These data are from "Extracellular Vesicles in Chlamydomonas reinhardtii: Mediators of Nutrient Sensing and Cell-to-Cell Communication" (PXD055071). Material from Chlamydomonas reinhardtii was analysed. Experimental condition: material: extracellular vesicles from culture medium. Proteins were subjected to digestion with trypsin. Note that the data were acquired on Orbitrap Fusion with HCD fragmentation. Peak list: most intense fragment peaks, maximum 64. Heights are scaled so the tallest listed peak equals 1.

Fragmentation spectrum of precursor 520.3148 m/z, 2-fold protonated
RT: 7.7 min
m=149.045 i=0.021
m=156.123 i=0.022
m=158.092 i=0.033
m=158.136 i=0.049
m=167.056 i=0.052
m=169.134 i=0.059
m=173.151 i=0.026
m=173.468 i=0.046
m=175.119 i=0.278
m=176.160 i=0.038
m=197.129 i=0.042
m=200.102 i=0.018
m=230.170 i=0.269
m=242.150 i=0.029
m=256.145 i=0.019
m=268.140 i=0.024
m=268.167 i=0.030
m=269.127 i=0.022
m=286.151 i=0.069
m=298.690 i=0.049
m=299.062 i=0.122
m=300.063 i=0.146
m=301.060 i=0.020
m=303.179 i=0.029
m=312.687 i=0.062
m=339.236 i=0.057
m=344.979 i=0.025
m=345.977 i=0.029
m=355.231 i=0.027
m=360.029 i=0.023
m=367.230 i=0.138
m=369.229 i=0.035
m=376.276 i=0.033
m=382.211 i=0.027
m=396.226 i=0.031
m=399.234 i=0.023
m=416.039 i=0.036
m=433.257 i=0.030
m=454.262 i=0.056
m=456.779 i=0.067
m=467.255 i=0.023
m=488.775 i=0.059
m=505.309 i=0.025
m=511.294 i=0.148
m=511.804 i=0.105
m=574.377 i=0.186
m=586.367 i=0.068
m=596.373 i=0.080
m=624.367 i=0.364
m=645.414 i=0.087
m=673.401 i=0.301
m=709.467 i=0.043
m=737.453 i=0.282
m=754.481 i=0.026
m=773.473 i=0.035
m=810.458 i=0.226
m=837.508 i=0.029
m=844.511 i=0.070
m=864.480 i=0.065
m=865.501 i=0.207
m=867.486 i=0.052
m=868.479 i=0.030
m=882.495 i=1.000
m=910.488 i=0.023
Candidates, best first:
#1 (tmt)-HSGLLQR, probability 80%
#2 none of these, probability 20%
Annotated peaks:
* 175.119 = y(1)
* 303.179 = y(2)
* 586.367 = y(5)
* 673.401 = y(6)
* 367.230 = b(1)
* 454.262 = b(2)
* 624.367 = b(4)
* 312.687 = b(4)++
* 737.453 = b(5)
* 369.229 = b(5)++
* 433.257 = b(6)++
* 158.092 = y(1)-NH3
* 286.151 = y(2)-NH3
* 399.234 = y(3)-NH3
* 339.236 = a(1)
* 596.373 = a(4)
* 511.804 = precursor-NH3++
* 230.170 = intact tag